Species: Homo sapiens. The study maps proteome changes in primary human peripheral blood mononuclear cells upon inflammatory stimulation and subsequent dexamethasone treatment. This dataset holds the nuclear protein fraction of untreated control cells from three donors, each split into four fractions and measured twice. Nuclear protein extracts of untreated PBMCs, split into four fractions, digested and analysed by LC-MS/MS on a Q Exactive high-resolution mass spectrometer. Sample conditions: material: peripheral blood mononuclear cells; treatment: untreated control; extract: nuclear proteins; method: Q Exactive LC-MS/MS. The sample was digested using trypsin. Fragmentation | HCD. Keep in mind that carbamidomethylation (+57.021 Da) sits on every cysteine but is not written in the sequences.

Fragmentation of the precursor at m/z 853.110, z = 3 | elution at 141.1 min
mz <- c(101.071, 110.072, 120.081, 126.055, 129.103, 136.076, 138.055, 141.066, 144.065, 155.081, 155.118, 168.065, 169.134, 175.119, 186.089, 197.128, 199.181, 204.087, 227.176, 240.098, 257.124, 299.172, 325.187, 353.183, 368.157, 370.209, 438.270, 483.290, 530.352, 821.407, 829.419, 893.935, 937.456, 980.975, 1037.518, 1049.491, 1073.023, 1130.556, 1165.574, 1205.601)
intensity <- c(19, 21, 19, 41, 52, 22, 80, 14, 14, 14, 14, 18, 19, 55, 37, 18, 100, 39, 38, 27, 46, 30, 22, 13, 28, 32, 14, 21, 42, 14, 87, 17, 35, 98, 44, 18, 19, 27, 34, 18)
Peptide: IIANALSSEPACLAEIEEDKARR picked at isotope +1
Estimated confidence: high
Other contenders: none found
Elemental formula: C107H182N32O38S
Protein: DNA-dependent protein kinase catalytic subunit (PRKDC, P78527)
Protein positions: 3336-3358
Neutral mass: 2556.308 Da (M+1 peak)
Order taken from the database: A3-N4, P10-D19, K20-R22
Fragment matches:
m/z 175.119: y(1)
m/z 186.089: int AN
m/z 199.181: a(2)
m/z 227.176: b(2)
m/z 257.124: int ANA
m/z 299.172: int IAN
m/z 370.209: int IANA
m/z 483.290: b(5)
m/z 530.352: y(4)
m/z 829.419: y(14)++
m/z 893.935: y(15)++
m/z 937.456: y(16)++
m/z 980.975: y(17)++
m/z 1037.518: y(18)++
m/z 1073.023: y(19)++
m/z 1165.574: y(21)++